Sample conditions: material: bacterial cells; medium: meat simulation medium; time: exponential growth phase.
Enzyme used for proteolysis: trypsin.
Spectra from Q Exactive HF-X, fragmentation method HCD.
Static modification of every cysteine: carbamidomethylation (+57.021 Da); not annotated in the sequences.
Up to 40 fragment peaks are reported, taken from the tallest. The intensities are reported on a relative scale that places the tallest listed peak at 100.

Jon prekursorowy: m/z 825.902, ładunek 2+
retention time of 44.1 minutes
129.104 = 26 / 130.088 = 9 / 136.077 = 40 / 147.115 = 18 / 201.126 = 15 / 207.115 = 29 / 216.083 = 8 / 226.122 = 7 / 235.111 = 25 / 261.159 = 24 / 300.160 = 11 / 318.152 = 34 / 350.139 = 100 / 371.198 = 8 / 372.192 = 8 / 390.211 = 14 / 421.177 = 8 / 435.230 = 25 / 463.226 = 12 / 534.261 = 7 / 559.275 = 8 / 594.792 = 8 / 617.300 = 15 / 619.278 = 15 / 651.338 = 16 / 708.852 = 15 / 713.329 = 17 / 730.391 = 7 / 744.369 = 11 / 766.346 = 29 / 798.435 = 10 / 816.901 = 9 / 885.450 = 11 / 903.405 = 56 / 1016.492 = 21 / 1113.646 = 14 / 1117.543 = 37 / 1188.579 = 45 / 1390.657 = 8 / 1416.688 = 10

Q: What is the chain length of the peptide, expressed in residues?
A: A total of 14 residues.

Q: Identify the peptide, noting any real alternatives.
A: YADIATIHFNDENK
ID confidence: firm

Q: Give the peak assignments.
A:
* 129.104 = y1-H2O
* 130.088 = y1-NH3
* 136.077 = Y immonium
* 147.115 = y1
* 207.115 = a2
* 235.111 = b2
* 261.159 = y2
* 300.160 = internal-ADI
* 350.139 = b3
* 371.198 = internal-ADIA
* 372.192 = y3-H2O
* 435.230 = a4
* 463.226 = b4
* 534.261 = b5
* 559.275 = y9++
* 594.792 = y10++
* 617.300 = b6-H2O
* 619.278 = y5
* 651.338 = y11++
* 708.852 = y12++
* 730.391 = b7-H2O
* 744.369 = y13++
* 766.346 = y6
* 816.901 = p-H2O++
* 885.450 = b8
* 903.405 = y7
* 1016.492 = y8
* 1117.543 = y9
* 1188.579 = y10
* 1390.657 = b12
* 1416.688 = y12